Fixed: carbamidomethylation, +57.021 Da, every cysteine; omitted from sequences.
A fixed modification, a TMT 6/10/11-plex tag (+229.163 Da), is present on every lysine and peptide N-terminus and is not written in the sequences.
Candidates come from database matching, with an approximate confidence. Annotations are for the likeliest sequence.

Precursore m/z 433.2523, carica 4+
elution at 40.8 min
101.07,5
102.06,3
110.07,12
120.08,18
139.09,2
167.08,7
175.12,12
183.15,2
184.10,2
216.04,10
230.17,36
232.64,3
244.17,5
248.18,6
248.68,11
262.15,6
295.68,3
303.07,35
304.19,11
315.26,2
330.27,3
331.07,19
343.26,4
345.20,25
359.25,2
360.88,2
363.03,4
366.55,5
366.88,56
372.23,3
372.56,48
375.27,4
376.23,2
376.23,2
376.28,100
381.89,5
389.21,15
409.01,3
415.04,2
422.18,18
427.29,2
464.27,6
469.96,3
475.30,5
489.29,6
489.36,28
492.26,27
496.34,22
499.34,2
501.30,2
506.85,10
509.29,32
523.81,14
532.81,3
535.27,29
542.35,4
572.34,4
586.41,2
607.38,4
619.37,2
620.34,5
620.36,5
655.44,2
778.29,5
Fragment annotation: [(376.28, "y1"), (489.36, "y2"), (586.41, "y3"), (345.20, "b1"), (492.26, "b2"), (489.29, "b4++"), (359.25, "y1-NH3"), (655.44, "y4-H3PO4"), (506.85, "y5-H3PO4++"), (523.81, "b5-H3PO4++"), (572.34, "b6-H3PO4++"), (464.27, "a2"), (101.07, "immonium Q"), (120.08, "immonium F"), (230.17, "tag ion")]
Best match: DFQKS(ph)PIK (prob. 99%)
Theoretical neutral mass: 1728.9784 Da
Explained intensity: 39%
Bond coverage: 6 of 7
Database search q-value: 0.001
Residues whose order the peaks leave open: Q3-K4

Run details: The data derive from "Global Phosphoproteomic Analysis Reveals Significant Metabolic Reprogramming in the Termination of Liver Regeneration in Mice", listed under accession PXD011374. Sample from Mus musculus. Cleaved with trypsin. The instrument was Q Exactive Plus, and the fragmentation method was HCD.